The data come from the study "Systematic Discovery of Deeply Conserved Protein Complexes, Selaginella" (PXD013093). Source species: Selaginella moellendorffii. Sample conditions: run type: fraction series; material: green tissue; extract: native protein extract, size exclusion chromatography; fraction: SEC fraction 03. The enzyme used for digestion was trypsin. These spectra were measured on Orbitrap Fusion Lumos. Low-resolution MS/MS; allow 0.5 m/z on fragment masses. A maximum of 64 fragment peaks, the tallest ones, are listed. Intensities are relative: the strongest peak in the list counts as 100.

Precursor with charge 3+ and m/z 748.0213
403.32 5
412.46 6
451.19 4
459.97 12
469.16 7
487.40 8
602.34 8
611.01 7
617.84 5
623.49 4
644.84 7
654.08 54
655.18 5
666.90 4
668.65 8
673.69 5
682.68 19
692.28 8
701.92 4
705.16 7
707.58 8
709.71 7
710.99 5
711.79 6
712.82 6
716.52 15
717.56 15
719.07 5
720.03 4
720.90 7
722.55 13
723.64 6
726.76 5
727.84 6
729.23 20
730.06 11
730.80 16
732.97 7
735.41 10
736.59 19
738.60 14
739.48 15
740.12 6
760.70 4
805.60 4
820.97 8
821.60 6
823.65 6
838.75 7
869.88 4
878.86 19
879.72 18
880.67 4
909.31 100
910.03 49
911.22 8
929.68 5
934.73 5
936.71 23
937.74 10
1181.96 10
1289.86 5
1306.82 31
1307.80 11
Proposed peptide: GHGGSQVVTLPSNEYNDPSQR (prob. 0.90)
Formula: C93H144N30O35; Calculated monoisotopic mass: 2241.0410 Da; Mass error: +0.5 ppm; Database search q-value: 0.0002; Order taken from the database: H2-V7, P11-E14, P18-R21
Matched peaks:
y_4	487.40
y_5	602.34
y_6	716.52
y_11	1306.82
y_11++	654.08
y_20+++	729.23
b_7	623.49
b_8	722.55
b_9	823.65
b_9++	412.46
b_10	936.71
b_10++	469.16
b_14++	682.68
b_16++	820.97
b_17++	878.86
b_9-H2O	805.60
b_10-H2O++	459.97
b_8 13C	723.64
b_10 13C	937.74
y_11 13C	1307.80